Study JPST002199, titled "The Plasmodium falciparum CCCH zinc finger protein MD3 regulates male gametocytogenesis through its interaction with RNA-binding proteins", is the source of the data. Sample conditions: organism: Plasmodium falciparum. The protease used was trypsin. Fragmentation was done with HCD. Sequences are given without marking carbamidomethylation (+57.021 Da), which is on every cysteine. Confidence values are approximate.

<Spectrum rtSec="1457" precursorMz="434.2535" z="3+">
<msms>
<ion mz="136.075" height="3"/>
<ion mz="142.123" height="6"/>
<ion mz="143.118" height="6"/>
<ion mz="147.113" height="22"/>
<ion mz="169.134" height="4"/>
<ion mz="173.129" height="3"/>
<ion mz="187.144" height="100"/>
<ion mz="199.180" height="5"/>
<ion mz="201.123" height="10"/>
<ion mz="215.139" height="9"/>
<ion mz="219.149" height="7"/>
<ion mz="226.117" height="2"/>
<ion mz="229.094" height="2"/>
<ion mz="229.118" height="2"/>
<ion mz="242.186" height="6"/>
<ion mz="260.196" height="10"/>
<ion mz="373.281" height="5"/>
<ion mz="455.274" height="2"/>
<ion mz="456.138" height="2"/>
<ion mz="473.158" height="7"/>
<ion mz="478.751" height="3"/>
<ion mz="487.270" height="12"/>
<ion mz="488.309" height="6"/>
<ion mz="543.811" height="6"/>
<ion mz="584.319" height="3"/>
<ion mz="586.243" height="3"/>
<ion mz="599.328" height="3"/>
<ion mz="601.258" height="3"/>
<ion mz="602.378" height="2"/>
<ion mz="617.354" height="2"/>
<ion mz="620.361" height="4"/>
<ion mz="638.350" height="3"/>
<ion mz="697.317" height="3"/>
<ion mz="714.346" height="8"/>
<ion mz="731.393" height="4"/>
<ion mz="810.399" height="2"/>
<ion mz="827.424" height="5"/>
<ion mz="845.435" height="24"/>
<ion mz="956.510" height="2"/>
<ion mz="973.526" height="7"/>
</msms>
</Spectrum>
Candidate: TIIKNNEDILK, probability 99%
PTMs: none | Molecular formula: C57H101N15O19 | Calculated mass: 1299.7398 Da | Error: -0.9 ppm | Intensity explained: 75%
Peak annotations:
147.113	y1
260.196	y2
373.281	y3
187.144	y3²⁺
488.309	y4
617.354	y5
731.393	y6
845.435	y7
973.526	y8
487.270	y8²⁺
543.811	y9²⁺
215.139	b2
242.186	y2-H2O
827.424	y7-H2O
956.510	y8-NH3
478.751	y8-NH3²⁺
201.123	int DI-CO
229.094	int NN
229.118	int DI